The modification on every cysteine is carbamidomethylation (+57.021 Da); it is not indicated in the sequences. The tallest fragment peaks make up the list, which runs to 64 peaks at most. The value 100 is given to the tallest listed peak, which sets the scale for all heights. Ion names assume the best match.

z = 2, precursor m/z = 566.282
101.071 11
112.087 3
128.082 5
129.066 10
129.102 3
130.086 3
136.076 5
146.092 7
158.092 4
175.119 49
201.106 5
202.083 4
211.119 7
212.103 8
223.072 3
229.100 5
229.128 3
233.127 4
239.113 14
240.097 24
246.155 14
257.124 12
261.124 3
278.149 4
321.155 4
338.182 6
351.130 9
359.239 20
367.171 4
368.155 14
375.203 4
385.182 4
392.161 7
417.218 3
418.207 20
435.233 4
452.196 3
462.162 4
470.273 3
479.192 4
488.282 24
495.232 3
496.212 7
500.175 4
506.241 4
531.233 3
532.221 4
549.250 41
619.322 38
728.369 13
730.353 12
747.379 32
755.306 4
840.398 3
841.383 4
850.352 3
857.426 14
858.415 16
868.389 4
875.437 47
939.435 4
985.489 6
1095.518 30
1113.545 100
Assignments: 175.119 -> y1 | 246.155 -> y2 | 359.239 -> y3 | 488.282 -> y4 | 619.322 -> y5 | 747.379 -> y6 | 875.437 -> y7 | 257.124 -> b2 | 385.182 -> b3 | 158.092 -> y1-NH3 | 470.273 -> y4-H2O | 730.353 -> y6-NH3 | 857.426 -> y7-H2O | 858.415 -> y7-NH3 | 985.489 -> y8-H2O | 239.113 -> b2-H2O | 240.097 -> b2-NH3 | 367.171 -> b3-H2O | 368.155 -> b3-NH3 | 495.232 -> b4-H2O | 496.212 -> b4-NH3 | 755.306 -> b6-H2O | 868.389 -> b7-H2O | 939.435 -> b8-H2O | 101.071 -> a1 | 229.128 -> a2 | 112.087 -> immonium R-NH3
Candidates:
1. QQQQMELAR (confidence 99%)
Modifications: none | Molecular formula: C45H78N16O16S | Intensity explained: 53% | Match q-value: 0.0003

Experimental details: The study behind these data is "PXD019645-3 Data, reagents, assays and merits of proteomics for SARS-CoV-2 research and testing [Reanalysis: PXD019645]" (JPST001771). Sample conditions: material: cells. Digestion protease: trypsin. Instrument | Orbitrap Fusion Lumos.